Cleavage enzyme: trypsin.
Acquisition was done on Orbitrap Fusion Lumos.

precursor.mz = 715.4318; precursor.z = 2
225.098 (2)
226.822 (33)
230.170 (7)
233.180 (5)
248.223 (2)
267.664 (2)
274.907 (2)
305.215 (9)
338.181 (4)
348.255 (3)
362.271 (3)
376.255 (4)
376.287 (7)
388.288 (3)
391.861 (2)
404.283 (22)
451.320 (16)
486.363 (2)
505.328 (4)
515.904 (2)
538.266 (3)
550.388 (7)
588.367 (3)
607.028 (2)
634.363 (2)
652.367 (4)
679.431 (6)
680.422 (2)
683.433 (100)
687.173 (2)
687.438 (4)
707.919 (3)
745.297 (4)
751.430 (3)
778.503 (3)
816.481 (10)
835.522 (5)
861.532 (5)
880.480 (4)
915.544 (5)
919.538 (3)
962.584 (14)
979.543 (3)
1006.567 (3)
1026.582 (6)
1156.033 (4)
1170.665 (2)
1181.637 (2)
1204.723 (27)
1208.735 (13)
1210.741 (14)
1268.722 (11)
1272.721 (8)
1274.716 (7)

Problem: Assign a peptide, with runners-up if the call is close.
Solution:
1. [TMTpro]-VTM[Oxidation]VEVK[TMTpro]	very strong, 99%

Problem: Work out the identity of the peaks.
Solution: {"451.32": "y1 +K[TMTpro]", "550.39": "y2 +V", "679.43": "y3 +E", "778.50": "y4 +V", "1026.58": "y6 +TM[Oxidation]", "404.28": "b1 +[TMTpro]-V", "505.33": "b2 +T", "652.37": "b3 +M[Oxidation]", "751.43": "b4 +V", "880.48": "b5 +E", "979.54": "b6 +V", "861.53": "y5-CH4SO", "962.58": "y6-CH4SO", "588.37": "b3-CH4SO", "687.44": "b4-CH4SO", "816.48": "b5-CH4SO", "915.54": "b6-CH4SO", "376.29": "a1", "683.43": "prec-CH4SO^2", "305.22": "tag ion"}

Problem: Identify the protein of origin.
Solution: Band 7 protein (Bd2304, Q6MKS9), residues 152 to 158.

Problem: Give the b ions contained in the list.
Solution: b1, b2, b3, b4, b5 and b6.